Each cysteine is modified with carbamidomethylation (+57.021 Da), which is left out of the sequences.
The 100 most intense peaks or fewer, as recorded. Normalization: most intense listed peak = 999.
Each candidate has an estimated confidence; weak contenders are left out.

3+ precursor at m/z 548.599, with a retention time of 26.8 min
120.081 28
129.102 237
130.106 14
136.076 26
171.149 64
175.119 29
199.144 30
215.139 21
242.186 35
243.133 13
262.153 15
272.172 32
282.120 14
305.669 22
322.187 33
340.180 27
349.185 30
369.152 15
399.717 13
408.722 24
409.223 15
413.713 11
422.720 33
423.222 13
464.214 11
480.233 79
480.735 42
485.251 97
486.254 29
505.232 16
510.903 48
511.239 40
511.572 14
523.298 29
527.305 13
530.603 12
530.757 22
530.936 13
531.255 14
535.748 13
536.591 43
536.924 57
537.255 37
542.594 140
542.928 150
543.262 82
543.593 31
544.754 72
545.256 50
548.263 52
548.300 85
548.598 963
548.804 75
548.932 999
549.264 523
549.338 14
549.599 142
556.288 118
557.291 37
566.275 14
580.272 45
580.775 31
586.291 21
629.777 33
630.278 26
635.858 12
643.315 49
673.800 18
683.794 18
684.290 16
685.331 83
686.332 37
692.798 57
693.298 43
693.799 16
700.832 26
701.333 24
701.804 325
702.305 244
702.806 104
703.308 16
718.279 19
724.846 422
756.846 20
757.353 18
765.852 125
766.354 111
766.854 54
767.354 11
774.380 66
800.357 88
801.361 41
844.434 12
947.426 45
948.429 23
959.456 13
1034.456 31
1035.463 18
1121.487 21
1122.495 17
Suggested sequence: LKGSHSSFDEAYFR [confident, 99%]
Modifications: none
Elemental formula: C74H106N20O23
Theoretical neutral mass: 1642.7740 Da
Bond coverage: 12 of 13
Measured neutral mass: 1642.775 Da
Assigned peaks:
mz,ion
120.081,Imm-F
136.076,Imm-Y
175.119,y1
242.186,b2
262.153,b5^2
282.120,int GSH
305.669,b6^2
322.187,y2
340.180,b7-H2O^2
349.185,b7^2
369.152,int GSHS
413.713,b8-H2O^2
422.720,b8^2
423.222,b8^2 isotope
480.233,b9^2
480.735,b9^2 isotope
485.251,y3
486.254,y3 isotope
510.903,y13^3
511.239,y13^3 isotope
511.572,y13^3 2nd isotope
523.298,b5
535.748,b10-H2O^2
542.594,precursor-H2O^3
542.928,precursor-H2O^3 isotope
543.262,precursor-H2O^3 2nd isotope
543.593,precursor-H2O^3 3rd isotope
544.754,b10^2
545.256,b10^2 isotope
548.598,precursor^3
548.932,precursor^3 isotope
549.264,precursor^3 2nd isotope
549.599,precursor^3 3rd isotope
556.288,y4
557.291,y4 isotope
580.272,b11^2
580.775,b11^2 isotope
629.777,y10^2
630.278,y10^2 isotope
685.331,y5
686.332,y5 isotope
692.798,y12-H2O^2
693.298,y12-H2O^2 isotope
693.799,y12-H2O^2 2nd isotope
701.804,y12^2
702.305,y12^2 isotope
702.806,y12^2 2nd isotope
703.308,y12^2 3rd isotope
756.846,y13-H2O^2
757.353,y13-H2O^2 isotope
765.852,y13^2
766.354,y13^2 isotope
766.854,y13^2 2nd isotope
767.354,y13^2 3rd isotope
800.357,y6
801.361,y6 isotope
844.434,b8
947.426,y7
948.429,y7 isotope
959.456,b9
1034.456,y8
1035.463,y8 isotope
1121.487,y9
1122.495,y9 isotope

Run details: Sample details: run type: standard. MS2 fragmentation method: HCD. The sample consists of synthetic peptides.